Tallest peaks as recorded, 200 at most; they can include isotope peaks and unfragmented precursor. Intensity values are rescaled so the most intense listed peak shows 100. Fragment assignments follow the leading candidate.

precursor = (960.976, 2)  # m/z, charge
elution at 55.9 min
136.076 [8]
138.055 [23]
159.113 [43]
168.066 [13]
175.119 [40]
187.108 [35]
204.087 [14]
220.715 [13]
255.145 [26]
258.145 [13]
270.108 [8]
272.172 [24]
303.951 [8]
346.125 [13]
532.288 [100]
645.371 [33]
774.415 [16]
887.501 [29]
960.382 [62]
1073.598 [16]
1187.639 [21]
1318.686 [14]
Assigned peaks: [(175.119, "y1 +R"), (272.172, "y2 +P"), (532.288, "y4 +PY"), (645.371, "y5 +I"), (774.415, "y6 +E"), (887.501, "y7 +L"), (1073.598, "y9 +SV"), (1187.639, "y10 +N"), (1318.686, "y11 +M"), (187.108, "b2 +SV"), (258.145, "b3 +A"), (255.145, "y2-NH3"), (159.113, "a2"), (346.125, "int. SEE"), (136.076, "imm. Y")]
Plausible peptides:
1. SVASEEMNSVLEIPYPR [near certain]
Matched intensity: 75%
Bond coverage: 11 of 16
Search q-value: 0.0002
Protein's organism: Equus caballus
Neutral mass: 1919.937 Da
Order not shown by the fragments: S1-V2, S4-E6, S9-V10, P14-Y15

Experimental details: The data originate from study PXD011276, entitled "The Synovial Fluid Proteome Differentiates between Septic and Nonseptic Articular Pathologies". The sample under study is from Equus caballus. Experimental condition: material: synovial fluid; health: osteochondrosis; extract: ProteoMiner low-abundance protein enrichment, on-bead tryptic digest. Digestion protease: trypsin. The experiment used Q Exactive as its mass spectrometer.